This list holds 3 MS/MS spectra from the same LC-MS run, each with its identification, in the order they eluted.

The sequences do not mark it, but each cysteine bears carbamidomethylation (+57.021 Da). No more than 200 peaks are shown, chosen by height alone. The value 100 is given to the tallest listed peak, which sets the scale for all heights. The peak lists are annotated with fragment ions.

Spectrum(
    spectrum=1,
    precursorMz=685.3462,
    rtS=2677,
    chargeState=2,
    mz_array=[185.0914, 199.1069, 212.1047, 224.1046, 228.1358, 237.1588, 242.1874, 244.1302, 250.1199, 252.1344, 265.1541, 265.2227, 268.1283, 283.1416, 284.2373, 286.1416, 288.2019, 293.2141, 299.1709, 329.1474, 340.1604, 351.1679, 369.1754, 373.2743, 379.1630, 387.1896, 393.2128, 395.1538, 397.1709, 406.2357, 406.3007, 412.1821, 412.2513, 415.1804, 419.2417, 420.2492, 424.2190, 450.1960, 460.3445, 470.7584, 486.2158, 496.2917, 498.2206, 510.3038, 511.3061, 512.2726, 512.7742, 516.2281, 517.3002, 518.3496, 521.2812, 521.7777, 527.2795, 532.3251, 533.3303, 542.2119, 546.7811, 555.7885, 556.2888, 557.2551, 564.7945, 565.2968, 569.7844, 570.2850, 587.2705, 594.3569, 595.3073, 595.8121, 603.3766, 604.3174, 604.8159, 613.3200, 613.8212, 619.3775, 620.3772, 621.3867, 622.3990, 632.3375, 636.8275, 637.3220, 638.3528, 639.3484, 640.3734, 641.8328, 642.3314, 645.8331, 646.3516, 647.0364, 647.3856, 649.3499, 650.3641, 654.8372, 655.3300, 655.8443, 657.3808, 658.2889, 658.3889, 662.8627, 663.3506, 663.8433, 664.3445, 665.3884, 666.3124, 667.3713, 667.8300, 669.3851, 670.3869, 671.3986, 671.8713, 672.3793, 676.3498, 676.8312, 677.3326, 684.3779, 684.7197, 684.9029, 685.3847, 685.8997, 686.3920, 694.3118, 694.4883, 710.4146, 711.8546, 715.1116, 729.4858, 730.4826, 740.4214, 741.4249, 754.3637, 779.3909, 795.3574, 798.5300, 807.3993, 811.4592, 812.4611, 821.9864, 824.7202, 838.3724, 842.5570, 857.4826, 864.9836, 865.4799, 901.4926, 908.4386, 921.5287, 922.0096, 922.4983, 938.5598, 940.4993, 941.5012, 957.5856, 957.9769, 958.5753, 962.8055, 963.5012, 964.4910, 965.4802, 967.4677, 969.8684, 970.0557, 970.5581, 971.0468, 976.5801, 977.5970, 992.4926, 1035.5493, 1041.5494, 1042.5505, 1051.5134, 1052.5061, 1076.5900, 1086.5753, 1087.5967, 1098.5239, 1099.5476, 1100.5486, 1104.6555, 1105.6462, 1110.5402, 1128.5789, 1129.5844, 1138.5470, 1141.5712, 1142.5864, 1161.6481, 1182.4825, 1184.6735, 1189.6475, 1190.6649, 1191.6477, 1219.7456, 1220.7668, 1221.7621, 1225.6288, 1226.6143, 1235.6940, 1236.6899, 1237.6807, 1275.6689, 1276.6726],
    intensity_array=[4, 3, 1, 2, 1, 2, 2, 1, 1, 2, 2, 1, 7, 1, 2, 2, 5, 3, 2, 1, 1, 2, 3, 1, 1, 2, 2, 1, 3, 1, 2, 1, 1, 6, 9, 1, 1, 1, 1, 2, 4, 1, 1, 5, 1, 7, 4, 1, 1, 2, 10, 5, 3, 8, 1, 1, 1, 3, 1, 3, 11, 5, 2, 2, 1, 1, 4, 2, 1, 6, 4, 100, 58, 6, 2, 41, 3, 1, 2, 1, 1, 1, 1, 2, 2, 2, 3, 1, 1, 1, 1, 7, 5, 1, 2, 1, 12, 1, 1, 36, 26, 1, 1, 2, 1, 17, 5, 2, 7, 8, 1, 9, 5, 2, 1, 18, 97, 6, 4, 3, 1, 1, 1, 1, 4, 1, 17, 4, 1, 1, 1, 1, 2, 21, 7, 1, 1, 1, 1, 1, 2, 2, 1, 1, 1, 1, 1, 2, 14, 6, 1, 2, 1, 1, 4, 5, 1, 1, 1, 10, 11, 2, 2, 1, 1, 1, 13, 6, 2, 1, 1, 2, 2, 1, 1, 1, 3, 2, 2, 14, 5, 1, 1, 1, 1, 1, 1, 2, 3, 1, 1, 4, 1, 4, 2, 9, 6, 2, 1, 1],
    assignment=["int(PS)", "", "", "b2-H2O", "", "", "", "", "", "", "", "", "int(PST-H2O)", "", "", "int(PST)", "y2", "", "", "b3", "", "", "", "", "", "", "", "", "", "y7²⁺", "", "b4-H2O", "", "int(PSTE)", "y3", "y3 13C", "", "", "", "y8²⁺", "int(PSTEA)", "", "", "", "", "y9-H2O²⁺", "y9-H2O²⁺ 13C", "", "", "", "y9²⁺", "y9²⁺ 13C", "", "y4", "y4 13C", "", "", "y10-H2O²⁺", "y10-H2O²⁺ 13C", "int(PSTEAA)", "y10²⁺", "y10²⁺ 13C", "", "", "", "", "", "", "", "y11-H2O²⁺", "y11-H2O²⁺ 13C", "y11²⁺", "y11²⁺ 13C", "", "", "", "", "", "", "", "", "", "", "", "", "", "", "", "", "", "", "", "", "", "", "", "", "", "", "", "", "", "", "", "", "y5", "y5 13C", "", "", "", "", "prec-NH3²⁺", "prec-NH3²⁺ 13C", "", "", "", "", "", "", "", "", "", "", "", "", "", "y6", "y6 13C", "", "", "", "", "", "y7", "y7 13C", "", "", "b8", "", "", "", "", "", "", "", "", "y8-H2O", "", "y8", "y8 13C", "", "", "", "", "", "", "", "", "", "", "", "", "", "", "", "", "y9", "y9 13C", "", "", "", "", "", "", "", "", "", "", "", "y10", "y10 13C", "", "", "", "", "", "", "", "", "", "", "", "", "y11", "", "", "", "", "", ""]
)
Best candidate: [+43.0058]-TPSTEAAHIMLR
Estimated probability: 0.99
Other possibilities: none found
Mass error: -3.0 ppm; Intensity explained: 45%

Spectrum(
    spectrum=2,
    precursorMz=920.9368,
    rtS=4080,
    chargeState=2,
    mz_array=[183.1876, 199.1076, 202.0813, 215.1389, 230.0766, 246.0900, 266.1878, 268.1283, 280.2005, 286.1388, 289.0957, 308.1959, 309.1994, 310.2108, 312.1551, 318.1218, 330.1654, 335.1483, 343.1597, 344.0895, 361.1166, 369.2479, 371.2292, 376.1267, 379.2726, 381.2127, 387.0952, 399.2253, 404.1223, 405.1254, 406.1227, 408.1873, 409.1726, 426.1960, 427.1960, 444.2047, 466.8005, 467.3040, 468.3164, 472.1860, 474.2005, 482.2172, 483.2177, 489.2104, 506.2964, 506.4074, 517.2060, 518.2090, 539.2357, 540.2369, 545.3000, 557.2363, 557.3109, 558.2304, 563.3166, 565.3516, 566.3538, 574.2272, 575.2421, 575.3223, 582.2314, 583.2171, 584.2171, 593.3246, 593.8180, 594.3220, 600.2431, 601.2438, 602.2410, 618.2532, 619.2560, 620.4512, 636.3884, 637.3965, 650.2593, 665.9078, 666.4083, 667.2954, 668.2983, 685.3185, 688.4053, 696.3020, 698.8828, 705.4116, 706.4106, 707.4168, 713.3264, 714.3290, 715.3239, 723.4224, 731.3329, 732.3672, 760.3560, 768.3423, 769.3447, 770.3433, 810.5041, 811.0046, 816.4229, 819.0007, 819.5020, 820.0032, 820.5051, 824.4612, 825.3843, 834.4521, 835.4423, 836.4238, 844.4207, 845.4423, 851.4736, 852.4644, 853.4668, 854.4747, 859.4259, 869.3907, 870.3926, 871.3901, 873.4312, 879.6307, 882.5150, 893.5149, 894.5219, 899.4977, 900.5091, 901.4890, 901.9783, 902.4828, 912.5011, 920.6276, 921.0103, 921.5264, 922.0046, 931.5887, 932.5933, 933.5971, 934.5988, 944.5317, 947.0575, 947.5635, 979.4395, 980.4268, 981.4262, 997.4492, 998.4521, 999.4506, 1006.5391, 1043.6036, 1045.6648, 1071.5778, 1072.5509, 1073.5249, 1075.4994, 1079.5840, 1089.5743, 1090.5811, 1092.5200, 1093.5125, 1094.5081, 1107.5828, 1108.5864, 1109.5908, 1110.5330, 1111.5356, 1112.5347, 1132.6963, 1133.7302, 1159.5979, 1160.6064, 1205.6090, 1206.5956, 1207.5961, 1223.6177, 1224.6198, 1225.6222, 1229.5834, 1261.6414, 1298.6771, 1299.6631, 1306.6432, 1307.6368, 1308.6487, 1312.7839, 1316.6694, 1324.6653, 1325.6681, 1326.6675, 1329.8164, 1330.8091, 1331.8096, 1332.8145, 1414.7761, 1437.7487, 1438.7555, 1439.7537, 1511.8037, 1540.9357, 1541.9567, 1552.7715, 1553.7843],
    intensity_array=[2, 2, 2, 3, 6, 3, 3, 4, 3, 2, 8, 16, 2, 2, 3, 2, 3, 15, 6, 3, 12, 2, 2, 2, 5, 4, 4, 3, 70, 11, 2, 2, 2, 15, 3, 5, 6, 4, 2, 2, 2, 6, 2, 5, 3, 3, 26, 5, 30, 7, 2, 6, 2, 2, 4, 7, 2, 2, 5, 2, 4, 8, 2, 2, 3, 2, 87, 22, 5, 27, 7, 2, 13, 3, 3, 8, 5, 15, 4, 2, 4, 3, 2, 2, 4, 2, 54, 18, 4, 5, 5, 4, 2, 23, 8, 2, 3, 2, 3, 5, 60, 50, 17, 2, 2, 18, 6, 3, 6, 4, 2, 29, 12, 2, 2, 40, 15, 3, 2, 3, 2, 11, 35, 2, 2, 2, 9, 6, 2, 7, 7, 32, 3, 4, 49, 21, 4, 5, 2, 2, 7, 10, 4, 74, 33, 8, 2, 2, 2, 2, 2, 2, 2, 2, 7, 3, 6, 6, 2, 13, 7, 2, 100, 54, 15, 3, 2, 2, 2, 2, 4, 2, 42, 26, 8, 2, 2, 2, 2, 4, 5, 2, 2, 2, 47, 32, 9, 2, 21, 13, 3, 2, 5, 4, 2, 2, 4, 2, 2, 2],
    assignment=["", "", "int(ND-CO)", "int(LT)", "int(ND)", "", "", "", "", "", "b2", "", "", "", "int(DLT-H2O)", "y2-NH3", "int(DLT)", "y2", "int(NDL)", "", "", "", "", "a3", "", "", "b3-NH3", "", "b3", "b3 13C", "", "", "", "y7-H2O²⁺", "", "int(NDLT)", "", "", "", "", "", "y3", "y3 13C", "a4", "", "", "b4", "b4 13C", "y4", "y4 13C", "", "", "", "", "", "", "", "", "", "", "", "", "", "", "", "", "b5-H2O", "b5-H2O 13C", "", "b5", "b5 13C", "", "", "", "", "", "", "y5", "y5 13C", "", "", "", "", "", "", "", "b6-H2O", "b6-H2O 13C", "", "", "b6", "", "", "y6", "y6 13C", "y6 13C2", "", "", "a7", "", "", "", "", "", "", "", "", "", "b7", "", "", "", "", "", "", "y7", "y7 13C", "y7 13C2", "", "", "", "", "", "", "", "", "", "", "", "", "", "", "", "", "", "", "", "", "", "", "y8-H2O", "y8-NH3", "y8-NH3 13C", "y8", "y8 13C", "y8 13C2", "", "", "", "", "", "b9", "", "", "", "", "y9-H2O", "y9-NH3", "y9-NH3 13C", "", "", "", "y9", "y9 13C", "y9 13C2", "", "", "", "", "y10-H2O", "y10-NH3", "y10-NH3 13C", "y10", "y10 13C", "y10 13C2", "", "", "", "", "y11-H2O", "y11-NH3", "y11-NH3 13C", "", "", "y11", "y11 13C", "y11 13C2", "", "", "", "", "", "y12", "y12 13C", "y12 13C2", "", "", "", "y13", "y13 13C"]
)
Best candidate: [+43.0058]-MNDLTIIQTTQGFCR
Estimated probability: 0.99
Other possibilities: none found
Mass error: -0.9 ppm; Intensity explained: 59%

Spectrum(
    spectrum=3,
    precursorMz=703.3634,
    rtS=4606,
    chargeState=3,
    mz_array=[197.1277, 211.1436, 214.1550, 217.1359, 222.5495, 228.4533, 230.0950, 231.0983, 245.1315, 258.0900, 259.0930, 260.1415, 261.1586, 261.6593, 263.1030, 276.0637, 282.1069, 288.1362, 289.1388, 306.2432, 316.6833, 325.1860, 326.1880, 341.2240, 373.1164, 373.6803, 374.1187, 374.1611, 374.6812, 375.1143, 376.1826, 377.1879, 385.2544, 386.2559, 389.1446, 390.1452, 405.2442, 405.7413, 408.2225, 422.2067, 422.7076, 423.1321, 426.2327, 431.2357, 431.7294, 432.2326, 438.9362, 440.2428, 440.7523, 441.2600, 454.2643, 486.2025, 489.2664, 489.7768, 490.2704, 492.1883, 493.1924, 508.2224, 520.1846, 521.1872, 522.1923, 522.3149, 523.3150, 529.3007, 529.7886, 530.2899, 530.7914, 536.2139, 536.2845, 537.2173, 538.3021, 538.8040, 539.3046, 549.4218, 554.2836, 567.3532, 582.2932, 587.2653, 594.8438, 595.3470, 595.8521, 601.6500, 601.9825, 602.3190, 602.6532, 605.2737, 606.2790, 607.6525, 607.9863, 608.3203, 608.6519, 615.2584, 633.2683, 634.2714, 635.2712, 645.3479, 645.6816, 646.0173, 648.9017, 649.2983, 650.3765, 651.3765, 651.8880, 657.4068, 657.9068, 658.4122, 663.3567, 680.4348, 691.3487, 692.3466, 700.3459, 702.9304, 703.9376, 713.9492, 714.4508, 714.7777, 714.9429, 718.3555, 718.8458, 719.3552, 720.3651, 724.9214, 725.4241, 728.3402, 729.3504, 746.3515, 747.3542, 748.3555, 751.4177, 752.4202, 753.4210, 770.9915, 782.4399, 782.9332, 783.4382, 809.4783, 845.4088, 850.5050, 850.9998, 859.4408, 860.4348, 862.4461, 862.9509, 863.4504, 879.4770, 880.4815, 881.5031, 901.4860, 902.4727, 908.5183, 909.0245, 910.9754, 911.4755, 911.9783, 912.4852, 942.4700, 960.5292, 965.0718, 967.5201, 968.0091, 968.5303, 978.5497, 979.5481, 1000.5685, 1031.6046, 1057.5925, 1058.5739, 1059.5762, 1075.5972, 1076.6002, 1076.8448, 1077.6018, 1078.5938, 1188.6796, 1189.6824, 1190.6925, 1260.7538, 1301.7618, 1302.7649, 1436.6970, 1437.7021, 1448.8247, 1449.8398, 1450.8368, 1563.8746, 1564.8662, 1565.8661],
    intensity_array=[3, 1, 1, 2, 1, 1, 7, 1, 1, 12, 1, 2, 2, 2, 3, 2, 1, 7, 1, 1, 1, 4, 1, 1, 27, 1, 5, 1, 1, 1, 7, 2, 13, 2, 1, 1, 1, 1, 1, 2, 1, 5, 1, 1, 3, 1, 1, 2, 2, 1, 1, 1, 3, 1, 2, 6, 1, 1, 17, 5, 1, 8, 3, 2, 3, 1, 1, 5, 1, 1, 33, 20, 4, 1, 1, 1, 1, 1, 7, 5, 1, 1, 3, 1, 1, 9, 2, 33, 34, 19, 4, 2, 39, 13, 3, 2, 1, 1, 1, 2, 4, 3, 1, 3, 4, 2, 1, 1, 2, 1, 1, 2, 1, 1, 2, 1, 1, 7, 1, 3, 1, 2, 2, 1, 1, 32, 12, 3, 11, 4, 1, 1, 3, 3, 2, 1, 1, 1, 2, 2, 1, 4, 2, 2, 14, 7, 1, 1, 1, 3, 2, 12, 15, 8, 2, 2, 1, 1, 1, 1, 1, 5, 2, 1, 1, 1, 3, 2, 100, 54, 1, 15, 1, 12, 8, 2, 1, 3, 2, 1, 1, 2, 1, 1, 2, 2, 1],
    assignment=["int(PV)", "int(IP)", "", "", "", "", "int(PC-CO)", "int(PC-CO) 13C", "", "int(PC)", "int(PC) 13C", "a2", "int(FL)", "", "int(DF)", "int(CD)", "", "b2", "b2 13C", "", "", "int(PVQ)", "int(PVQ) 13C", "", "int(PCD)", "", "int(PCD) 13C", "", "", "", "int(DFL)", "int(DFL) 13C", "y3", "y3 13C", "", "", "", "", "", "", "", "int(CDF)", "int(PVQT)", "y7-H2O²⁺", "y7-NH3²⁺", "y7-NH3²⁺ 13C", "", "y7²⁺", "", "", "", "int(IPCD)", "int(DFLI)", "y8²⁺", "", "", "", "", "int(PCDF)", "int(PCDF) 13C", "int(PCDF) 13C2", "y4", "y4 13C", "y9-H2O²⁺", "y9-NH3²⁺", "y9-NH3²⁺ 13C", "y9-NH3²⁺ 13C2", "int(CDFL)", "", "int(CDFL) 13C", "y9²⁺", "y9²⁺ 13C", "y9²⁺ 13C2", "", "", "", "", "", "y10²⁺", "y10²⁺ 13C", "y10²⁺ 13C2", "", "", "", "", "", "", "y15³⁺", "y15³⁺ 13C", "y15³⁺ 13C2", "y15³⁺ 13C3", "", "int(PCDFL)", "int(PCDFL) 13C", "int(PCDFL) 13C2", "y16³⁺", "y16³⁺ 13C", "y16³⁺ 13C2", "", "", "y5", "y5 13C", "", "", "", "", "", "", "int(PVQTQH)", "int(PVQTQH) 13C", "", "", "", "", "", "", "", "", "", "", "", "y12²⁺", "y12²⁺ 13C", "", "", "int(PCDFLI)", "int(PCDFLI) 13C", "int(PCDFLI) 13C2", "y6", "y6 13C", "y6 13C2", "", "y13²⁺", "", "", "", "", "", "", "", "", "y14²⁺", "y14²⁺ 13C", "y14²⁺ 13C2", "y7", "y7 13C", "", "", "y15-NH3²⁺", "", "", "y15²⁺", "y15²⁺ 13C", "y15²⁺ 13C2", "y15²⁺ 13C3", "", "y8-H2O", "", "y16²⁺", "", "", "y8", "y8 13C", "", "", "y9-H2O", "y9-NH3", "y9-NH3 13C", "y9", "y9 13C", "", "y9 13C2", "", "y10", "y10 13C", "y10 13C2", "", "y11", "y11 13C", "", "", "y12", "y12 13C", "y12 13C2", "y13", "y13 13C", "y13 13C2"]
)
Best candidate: [+43.0058]-MIPCDFLIPVQTQHPIR
Estimated probability: 0.99
Other possibilities: none found
Mass error: -1.1 ppm; Intensity explained: 87%

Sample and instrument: The sample material stems from Homo sapiens. The sample: strain: BT-474; material: cultured breast cancer cells; extract: full proteome, hydrophilic strong anion exchange fractionation; fraction: 5. Protease: trypsin. Spectra were acquired by HCD fragmentation.